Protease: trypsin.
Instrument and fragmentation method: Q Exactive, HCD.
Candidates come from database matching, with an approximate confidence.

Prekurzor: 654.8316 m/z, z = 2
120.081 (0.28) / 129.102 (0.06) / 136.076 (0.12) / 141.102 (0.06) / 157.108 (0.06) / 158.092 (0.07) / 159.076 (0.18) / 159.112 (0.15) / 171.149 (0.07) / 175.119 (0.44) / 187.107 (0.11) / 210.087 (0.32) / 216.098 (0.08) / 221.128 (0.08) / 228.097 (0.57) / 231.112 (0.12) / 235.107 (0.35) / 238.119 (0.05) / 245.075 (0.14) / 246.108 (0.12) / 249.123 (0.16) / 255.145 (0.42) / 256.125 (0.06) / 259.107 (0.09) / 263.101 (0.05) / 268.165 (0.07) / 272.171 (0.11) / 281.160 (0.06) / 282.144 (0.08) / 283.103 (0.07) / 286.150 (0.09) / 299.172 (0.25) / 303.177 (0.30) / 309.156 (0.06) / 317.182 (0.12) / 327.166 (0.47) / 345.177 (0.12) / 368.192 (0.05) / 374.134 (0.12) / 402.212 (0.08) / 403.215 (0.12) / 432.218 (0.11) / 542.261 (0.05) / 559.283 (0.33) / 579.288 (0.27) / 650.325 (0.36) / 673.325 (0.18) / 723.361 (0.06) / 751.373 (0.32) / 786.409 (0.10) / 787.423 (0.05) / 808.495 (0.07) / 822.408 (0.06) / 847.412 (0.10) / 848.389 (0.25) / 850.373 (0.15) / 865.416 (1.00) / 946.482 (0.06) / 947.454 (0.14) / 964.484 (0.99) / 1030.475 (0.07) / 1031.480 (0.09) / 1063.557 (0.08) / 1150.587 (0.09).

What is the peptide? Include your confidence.
ASSVVNTAFEQR
Posterior probability: 99%

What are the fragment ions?
* 865.416 = y7+
* 964.484 = y8+
* 228.097 = b3-H2O+
* 327.166 = b4-H2O+
* 175.119 = y1+
* 650.325 = y5+
* 751.373 = y6+
* 303.177 = y2+
* 120.081 = immonium F
* 579.288 = y4+
* 848.389 = y7-NH3+
* 159.076 = b2+
* 159.112 = internal SV-CO
* 947.454 = y8-NH3+
* 345.177 = b4+
* 246.108 = b3+
* 317.182 = a4+
* 432.218 = y3+
* 187.107 = internal SV
* 847.412 = y7-H2O+
* 286.150 = y2-NH3+
* 1150.587 = y10+
* 1063.557 = y9+
* 216.098 = internal NT
* 158.092 = y1-NH3+
* 157.108 = y1-H2O+

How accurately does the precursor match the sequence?
m/z calculated: 654.8308. Resulting error: +1.3 ppm.

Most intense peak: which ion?
The ion at m/z 865.416 is y7+, corresponding to the last 7 residues (NTAFEQR), charge 1+.

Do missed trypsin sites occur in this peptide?
No missed cleavages.